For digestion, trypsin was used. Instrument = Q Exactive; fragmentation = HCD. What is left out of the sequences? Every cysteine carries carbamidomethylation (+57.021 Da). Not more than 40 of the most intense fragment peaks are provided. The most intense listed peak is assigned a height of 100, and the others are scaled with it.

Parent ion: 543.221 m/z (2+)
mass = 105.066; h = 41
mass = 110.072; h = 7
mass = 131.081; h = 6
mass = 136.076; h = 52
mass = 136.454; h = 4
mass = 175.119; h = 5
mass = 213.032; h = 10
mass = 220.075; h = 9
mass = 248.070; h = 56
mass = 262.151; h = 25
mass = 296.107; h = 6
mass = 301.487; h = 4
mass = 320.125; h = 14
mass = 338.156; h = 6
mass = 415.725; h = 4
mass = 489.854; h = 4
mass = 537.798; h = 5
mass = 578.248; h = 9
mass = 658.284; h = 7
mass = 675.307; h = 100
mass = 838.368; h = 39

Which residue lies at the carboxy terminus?
Arginine [R].

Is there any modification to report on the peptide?
Nope.

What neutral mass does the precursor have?
By the relation M = (m/z − 1.00728) × 2, M is 1084.427 Da.

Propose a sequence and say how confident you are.
SCYPSNDSR
Probability: 99%

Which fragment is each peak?
136.076 is imm Y, 175.119 is y1, 220.075 is a2, 248.070 is b2, 262.151 is y2, 338.156 is y6^2, 578.248 is y5, 658.284 is y6-17, 675.307 is y6, 838.368 is y7

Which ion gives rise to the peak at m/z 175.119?
The signal at m/z 175.119 is annotated y1: the last residue (R), charge 1+.